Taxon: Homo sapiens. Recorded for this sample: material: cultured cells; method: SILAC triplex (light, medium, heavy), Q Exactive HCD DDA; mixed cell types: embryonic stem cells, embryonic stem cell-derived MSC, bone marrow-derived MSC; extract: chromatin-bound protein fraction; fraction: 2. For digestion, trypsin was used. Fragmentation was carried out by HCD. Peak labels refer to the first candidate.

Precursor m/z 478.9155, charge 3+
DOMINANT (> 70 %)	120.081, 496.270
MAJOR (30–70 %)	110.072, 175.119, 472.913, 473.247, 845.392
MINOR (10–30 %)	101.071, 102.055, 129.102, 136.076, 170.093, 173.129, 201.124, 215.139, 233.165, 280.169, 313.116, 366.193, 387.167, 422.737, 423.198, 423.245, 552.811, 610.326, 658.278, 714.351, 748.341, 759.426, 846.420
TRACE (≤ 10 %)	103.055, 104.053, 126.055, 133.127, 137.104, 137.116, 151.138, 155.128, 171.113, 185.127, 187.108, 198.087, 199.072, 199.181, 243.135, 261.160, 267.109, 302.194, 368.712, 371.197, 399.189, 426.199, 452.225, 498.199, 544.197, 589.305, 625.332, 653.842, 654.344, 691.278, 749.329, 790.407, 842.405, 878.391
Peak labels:
mz,ion
175.119,y1
280.169,y4++
366.193,y6++
422.737,y7++
496.270,y8++
552.811,y9++
610.326,y10++
653.842,y11++
714.351,y6-NH3
198.087,b2-H2O
199.072,b2-NH3
313.116,b3-H2O
426.199,b4-H2O
101.071,a1
472.913,parent-H2O+++
171.113,int LG
233.165,int IF-CO
261.160,int IF
102.055,imm(E)
120.081,imm(F)
473.247,parent-H2O+++ iso1
654.344,y11++ iso1
Best match: QSDIFLGDRVER (high)
Elemental formula: C61H99N19O21
Backbone bonds with an ion: 8 of 11
Source protein: Lysine-specific demethylase 2B (KDM2B, Q8NHM5)
Location: 283-294
Order not shown by the fragments: G7-D8, R9-E11